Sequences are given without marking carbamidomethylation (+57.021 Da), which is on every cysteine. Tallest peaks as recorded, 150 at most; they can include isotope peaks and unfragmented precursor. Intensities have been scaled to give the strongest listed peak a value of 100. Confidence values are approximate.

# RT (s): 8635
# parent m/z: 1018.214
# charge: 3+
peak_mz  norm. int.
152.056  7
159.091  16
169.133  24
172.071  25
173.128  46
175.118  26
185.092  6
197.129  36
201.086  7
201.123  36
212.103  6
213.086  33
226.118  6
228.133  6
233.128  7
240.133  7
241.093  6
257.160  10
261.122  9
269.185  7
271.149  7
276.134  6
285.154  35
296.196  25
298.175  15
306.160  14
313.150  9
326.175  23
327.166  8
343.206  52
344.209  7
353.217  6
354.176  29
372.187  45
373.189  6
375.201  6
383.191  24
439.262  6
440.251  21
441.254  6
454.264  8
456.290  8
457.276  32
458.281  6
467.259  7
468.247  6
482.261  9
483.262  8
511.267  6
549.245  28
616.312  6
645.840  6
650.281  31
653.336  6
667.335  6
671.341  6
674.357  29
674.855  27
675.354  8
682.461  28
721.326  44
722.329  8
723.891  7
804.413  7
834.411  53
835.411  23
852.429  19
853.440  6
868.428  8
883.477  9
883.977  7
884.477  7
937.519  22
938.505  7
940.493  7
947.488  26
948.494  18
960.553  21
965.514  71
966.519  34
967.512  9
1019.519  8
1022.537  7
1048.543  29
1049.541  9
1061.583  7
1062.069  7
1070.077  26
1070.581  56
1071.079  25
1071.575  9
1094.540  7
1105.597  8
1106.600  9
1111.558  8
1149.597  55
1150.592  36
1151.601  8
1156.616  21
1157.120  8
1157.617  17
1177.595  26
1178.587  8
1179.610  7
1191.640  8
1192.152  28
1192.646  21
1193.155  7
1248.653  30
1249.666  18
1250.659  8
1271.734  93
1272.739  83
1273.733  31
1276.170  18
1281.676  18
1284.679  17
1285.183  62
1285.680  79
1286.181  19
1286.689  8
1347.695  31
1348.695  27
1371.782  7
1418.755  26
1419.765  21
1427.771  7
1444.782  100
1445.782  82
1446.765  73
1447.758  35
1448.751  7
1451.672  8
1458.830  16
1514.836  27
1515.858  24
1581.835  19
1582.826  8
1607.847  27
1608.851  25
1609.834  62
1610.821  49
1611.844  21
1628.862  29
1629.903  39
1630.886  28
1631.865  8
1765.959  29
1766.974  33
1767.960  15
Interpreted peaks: y1 +R = 175.12, y3 +PA = 343.21, y4 +L = 456.29, y6 +LL = 682.46, y8 +YD = 960.55, y11 +PTL = 1271.73, y14 +GSV = 1514.84, y16 +HN = 1765.96, y16++ = 883.48, y19++ +PYL = 1070.08, y20++ +A = 1105.60, y22++ +AT = 1191.64, y23++ +W = 1284.68, b2 +SL = 201.12, b4 +NG = 372.19, b6 +IW = 671.34, y3-NH3 = 326.18, y4-NH3 = 439.26, y15-NH3 = 1611.84, y19-NH3++ = 1061.58, y23-NH3++ = 1276.17, b4-H2O = 354.18, b5-H2O = 467.26, b5-NH3 = 468.25, b6-H2O = 653.34, a2 = 173.13, int LNG = 285.15, int VPT = 298.18, int PYLH = 511.27, imm W = 159.09, y3 M+1 = 344.21, b4 M+1 = 373.19, y16++ M+1 = 883.98, y16++ M+2 = 884.48, y19++ M+1 = 1070.58, y19++ M+2 = 1071.08, y19++ M+3 = 1071.58, y11 M+1 = 1272.74, y11 M+2 = 1273.73, y16 M+1 = 1766.97
Proposed sequence: SLNGIWATAPYLHNGSVPTLYDLLLPAR 99%
Modified residues: none
Chemical formula: C142H218N36O39
Theoretical neutral mass: 3051.6182 Da
Bond coverage: 14 of 27
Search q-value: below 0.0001
Organism: Ruegeria pomeroyi
Further peaks fit a co-eluting peptide: NRPELGGGALPDIGVYPVVTTLLATGGEMR, charge 3, m/z 1018.54; its peaks: b2 = 271.15, y2 = 306.16, y5 = 549.25, y7 = 721.33, y8 = 834.41, b9 = 852.43, y9 = 947.49, b10 = 965.51, y10 = 1048.54, b12 = 1177.60, y12 = 1248.65, b14 = 1347.70, y14 = 1444.78, b15 = 1446.77, y15 = 1607.85, b16 = 1609.83

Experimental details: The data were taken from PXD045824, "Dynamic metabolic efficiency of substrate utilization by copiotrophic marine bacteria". Species in the dataset: Alteromonas macleodii and Ruegeria pomeroyi DSS-3. The sample: strain: DSS-3; material: cells; medium: glucose + acetate. The peptides result from digestion with trypsin. The experiment used Orbitrap Fusion as its mass spectrometer.